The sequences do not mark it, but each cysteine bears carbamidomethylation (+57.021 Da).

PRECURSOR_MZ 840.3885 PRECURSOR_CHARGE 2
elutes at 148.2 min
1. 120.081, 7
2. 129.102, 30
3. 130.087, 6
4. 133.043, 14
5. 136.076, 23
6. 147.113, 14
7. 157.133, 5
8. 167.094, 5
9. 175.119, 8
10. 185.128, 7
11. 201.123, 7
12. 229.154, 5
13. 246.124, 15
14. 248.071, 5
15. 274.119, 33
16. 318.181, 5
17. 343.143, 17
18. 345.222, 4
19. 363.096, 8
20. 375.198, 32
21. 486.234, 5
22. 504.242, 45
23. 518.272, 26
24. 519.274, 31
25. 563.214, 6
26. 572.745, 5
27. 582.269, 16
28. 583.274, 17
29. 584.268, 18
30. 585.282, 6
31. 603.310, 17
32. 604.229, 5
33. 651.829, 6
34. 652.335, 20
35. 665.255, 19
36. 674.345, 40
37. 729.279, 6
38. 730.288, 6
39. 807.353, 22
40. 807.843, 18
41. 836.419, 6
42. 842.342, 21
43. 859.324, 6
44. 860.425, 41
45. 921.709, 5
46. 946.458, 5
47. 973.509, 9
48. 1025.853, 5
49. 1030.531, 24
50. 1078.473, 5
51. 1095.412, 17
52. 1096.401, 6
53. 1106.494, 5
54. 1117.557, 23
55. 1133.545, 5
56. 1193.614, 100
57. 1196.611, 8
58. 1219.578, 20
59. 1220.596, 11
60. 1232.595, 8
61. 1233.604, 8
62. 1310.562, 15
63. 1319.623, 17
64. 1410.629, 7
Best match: LSCSDSGLWAVEGGNK
Estimated confidence: 99%
Also possible: none
Modified residues: only the fixed ones
Precursor mass error: +0.2 ppm
Bonds covered: 13 of 15
Protein: Prenylcysteine oxidase 1 (PCYOX1, Q9UHG3)
Residues whose order the peaks leave open: L1-S2, G14-N15
Fragment annotation: {"y1-H2O": 129.102, "y1-NH3": 130.087, "C(cam) immonium": 133.043, "y1": 147.113, "b2": 201.123, "y3": 318.181, "b3-H2O": 343.143, "internal CSD": 363.096, "y4": 375.198, "y5-H2O": 486.234, "y5": 504.242, "b5": 563.214, "y6": 603.310, "y7": 674.345, "y8": 860.425, "y9": 973.509, "y10": 1030.531, "y11": 1117.557, "y12": 1232.595, "y12 isotope": 1233.604, "y13": 1319.623}

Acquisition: The sample comes from Homo sapiens. Sample details: material: peripheral blood mononuclear cell nuclear extract; treatment: none (nuclear proteome); extract: nuclear extract, FASP digest; method: label-free, SAX fractionation; fraction: SAX pH 8. Spectra were acquired by HCD fragmentation.